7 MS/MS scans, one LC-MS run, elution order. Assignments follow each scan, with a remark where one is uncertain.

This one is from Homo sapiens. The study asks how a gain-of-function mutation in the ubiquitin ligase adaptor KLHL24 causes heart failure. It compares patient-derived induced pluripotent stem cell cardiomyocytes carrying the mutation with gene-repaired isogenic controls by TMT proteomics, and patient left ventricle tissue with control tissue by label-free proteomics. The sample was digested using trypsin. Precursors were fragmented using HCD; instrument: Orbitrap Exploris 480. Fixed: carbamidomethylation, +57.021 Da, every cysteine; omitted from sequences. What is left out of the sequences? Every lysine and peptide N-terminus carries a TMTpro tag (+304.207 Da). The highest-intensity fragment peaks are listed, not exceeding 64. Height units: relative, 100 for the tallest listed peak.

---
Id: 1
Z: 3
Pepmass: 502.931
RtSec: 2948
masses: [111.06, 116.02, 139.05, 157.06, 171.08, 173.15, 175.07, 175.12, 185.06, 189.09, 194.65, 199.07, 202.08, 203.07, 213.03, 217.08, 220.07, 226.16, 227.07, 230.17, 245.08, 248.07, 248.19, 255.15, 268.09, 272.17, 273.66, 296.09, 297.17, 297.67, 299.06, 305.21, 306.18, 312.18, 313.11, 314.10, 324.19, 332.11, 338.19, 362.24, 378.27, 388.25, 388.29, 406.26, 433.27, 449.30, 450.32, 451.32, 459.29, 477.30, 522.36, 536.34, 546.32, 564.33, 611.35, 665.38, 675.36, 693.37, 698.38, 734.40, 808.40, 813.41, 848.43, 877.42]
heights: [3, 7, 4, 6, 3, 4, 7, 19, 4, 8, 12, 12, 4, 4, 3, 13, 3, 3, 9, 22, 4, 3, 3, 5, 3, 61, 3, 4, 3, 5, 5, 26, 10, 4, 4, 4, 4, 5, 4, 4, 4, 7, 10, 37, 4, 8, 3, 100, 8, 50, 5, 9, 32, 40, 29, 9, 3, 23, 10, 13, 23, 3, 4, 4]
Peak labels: 451.32 y1 | 226.16 y1²⁺ | 611.35 y2 | 306.18 y2²⁺ | 698.38 y3 | 813.41 y4 | 406.26 b1 | 477.30 b2 | 564.33 b3 | 693.37 b4 | 808.40 b5 | 297.67 y2-NH3²⁺ | 459.29 b2-H2O | 546.32 b3-H2O | 675.36 b4-H2O | 877.42 b6-H2O | 378.27 a1 | 449.30 a2 | 536.34 a3 | 665.38 a4 | 175.07 internal DS-CO | 185.06 internal DS-H2O | 189.09 internal SE-CO | 199.07 internal SE-H2O | 203.07 internal DS | 217.08 internal SE | 220.07 internal SC-CO | 227.07 internal ED-H2O | 245.08 internal ED | 248.07 internal SC | 314.10 internal SED-H2O | 332.11 internal SED | 305.21 tag ion
ID: TASEDSCK as its M+1 isotope
Assignment confidence: 99%
Alternative assignments: nothing close
Matched intensity: 68%

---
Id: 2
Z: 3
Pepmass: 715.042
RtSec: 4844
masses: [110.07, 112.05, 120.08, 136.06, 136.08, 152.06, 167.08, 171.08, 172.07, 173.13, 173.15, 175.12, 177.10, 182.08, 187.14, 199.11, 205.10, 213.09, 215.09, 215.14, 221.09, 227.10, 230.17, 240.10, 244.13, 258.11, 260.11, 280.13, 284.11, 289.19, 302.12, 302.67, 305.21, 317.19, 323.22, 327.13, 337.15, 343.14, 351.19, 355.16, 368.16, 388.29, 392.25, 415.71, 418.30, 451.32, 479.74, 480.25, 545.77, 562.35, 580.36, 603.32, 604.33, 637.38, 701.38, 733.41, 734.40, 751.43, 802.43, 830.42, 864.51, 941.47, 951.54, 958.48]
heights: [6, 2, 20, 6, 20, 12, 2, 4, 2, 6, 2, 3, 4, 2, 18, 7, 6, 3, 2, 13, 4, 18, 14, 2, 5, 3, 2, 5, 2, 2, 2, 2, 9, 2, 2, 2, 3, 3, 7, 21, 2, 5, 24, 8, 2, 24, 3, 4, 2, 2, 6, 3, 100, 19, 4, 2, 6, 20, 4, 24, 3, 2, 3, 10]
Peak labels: 451.32 y1 | 580.36 y2 | 637.38 y3 | 751.43 y4 | 864.51 y5 | 951.54 y6 | 392.25 b1 | 604.33 b3 | 701.38 b4 | 830.42 b5 | 958.48 b6 | 562.35 y2-H2O | 733.41 y4-H2O | 734.40 y4-NH3 | 802.43 a5 | 172.07 internal NG | 199.11 internal PE-CO | 213.09 internal PD | 227.10 internal PE | 240.10 internal EQ-H2O | 258.11 internal EQ | 260.11 internal QM | 337.15 internal PEQ-H2O | 355.16 internal PEQ | 305.21 tag ion
ID: SPDPEQMTSINGEK as its M+2 isotope
Assignment confidence: 99%
Alternative assignments: nothing close
Matched intensity: 60%

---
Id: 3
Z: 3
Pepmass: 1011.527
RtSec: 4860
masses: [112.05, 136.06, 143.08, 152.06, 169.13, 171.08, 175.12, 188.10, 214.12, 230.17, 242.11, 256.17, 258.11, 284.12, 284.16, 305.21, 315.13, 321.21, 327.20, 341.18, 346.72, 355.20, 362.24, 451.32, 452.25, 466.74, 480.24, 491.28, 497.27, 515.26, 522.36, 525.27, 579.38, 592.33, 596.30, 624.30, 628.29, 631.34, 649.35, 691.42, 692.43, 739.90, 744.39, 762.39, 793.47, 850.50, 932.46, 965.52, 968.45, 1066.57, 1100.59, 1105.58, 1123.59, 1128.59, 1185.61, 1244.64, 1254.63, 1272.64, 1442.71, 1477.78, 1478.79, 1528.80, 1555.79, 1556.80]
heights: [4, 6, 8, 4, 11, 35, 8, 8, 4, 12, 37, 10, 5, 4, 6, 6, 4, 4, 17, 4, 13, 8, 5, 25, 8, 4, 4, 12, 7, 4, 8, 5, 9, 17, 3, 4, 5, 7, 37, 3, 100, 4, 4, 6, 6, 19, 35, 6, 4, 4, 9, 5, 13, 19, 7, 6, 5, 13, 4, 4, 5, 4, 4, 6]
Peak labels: 451.32 y1 | 522.36 y2 | 579.38 y3 | 692.43 y4 | 346.72 y4²⁺ | 793.47 y5 | 850.50 y6 | 965.52 y7 | 1066.57 y8 | 1123.59 y9 | 1477.78 y13 | 362.24 b1 | 491.28 b2 | 592.33 b3 | 649.35 b4 | 762.39 b5 | 932.46 b7 | 1128.59 b9 | 1185.61 b10 | 1272.64 b11 | 1442.71 b13 | 1555.79 b14 | 1105.58 y9-H2O | 631.34 b4-H2O | 744.39 b5-H2O | 1254.63 b11-H2O | 1100.59 a9 | 1244.64 a11 | 143.08 internal GP[+15.9949]-CO | 171.08 internal GP[+15.9949] | 242.11 internal P[+15.9949]GA | 258.11 internal GSP[+15.9949] | 284.12 internal GP[+15.9949]P[+15.9949] | 284.16 internal P[+15.9949]GL | 315.13 internal GSP[+15.9949]G | 341.18 internal PVGS | 355.20 internal LP[+15.9949]GA | 480.24 internal P[+15.9949]P[+15.9949]GPV | 525.27 internal P[+15.9949]GLP[+15.9949]GA | 305.21 tag ion | 1478.79 y13 iso1 | 1556.80 b14 iso1
ID: GETGP[+15.9949]P[+15.9949]GPVGSP[+15.9949]GLP[+15.9949]GAIGTDGTP[+15.9949]GAK
Assignment confidence: 75%
Alternative assignments: nothing close

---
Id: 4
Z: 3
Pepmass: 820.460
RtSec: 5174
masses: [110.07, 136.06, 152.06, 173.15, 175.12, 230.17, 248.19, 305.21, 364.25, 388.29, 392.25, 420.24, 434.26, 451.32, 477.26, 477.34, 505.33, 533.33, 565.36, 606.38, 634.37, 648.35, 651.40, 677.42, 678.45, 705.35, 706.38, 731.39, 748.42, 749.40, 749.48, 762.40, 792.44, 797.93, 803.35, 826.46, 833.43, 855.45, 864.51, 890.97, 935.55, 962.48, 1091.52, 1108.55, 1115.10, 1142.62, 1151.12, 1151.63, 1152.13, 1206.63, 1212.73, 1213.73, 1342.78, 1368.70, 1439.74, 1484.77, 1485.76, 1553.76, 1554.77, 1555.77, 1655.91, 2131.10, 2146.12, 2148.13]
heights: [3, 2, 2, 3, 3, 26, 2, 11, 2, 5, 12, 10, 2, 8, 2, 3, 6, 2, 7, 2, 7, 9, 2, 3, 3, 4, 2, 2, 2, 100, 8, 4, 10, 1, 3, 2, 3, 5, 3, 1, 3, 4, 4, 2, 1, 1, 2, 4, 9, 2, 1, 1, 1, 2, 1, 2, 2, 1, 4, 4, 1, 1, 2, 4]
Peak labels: 451.32 y1 | 565.36 y2 | 678.45 y3 | 749.48 y4 | 864.51 y5 | 935.55 y6 | 420.24 b1 | 533.33 b2 | 648.35 b3 | 762.40 b4 | 833.43 b5 | 962.48 b6 | 1091.52 b7 | 797.93 b9²⁺ | 855.45 b10²⁺ | 890.97 b11²⁺ | 392.25 a1 | 505.33 a2 | 748.42 internal EKAD | 305.21 tag ion
ID: DLDNAEEKADALNK as its M+1 isotope
Assignment confidence: 99%
Alternative assignments: nothing close
Matched intensity: 31%

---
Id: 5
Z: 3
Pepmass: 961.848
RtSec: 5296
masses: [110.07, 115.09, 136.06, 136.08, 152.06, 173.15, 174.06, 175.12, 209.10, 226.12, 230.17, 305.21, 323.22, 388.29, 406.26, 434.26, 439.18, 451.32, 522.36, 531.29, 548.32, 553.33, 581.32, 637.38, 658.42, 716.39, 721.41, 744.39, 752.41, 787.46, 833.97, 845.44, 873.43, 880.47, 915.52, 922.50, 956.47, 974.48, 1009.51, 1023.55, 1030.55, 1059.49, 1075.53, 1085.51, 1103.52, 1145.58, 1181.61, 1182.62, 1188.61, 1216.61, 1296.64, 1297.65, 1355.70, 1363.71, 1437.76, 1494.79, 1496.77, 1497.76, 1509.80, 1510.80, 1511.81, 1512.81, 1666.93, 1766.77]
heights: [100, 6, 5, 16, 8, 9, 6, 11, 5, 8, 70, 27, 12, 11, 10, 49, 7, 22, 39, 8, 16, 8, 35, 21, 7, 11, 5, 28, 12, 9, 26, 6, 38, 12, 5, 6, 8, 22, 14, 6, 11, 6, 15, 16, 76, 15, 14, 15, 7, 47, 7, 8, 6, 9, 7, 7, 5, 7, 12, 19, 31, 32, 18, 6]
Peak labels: 451.32 y1 | 522.36 y2 | 637.38 y3 | 752.41 y4 | 880.47 y5 | 1009.51 y6 | 721.41 y7²⁺ | 1666.93 y9 | 833.97 y9²⁺ | 434.26 b1 | 581.32 b2 | 744.39 b3 | 873.43 b4 | 974.48 b5 | 1103.52 b6 | 1216.61 b7 | 956.47 b5-H2O | 1085.51 b6-H2O | 406.26 a1 | 553.33 a2 | 716.39 a3 | 845.44 a4 | 1075.53 a6 | 1188.61 a7 | 226.12 internal PQ | 658.42 internal PQK | 787.46 internal PQKE | 915.52 internal PQKEQ | 1030.55 internal PQKEQD | 136.08 Imm-Y | 305.21 tag ion
ID: EFYETEIPQKEQDDAK as its M+1 isotope
Assignment confidence: 99%
Alternative assignments: nothing close
Matched intensity: 56%

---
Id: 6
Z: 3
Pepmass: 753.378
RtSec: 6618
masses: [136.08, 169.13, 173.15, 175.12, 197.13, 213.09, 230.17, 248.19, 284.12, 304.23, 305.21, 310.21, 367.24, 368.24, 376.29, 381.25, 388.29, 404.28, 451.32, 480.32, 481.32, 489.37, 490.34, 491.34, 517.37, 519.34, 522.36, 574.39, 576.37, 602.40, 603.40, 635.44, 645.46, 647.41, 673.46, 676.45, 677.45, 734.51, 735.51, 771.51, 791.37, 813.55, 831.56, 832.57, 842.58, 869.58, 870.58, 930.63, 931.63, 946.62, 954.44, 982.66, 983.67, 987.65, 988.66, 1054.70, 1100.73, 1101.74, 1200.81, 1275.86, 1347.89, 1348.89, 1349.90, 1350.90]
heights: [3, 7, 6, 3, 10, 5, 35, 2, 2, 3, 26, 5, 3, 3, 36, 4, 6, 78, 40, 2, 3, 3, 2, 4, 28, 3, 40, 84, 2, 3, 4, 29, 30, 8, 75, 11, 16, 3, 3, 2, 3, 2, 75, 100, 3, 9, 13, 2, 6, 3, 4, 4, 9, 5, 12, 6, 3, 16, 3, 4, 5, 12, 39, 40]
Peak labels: 175.12 y1 | 791.37 y6 | 954.44 y7 | 576.37 b3 | 647.41 b4 | 136.08 Imm-Y | 305.21 tag ion
ID: GLTAPDAEMLYMQEVER as its M+1 isotope
Assignment confidence: 35%
Alternative assignments: nothing close

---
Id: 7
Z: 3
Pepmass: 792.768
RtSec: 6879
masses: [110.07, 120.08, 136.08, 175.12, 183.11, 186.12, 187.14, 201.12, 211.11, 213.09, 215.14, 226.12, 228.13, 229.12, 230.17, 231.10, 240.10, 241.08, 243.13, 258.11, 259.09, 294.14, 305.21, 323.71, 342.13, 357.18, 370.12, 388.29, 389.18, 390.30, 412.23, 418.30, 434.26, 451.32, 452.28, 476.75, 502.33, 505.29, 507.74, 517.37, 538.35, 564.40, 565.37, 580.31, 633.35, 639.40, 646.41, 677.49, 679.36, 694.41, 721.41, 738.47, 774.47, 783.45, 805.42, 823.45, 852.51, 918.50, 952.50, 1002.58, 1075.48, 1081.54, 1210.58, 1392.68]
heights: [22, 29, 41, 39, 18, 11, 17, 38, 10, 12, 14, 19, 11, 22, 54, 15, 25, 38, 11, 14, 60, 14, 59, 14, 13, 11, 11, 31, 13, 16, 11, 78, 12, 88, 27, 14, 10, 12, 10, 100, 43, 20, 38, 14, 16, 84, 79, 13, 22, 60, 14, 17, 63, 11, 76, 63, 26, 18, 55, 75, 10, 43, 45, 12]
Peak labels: 451.32 y1 | 538.35 y2 | 639.40 y3 | 738.47 y4 | 852.51 y5 | 452.28 b1 | 565.37 b2 | 694.41 b3 | 823.45 b4 | 952.50 b5 | 1081.54 b6 | 1210.58 b7 | 1392.68 b9-H2O | 120.08 Imm-F | 305.21 tag ion
ID: FLEEEEEVTINVTSK as its M+1 isotope
Assignment confidence: 99%
Alternative assignments: nothing close
Matched intensity: 35%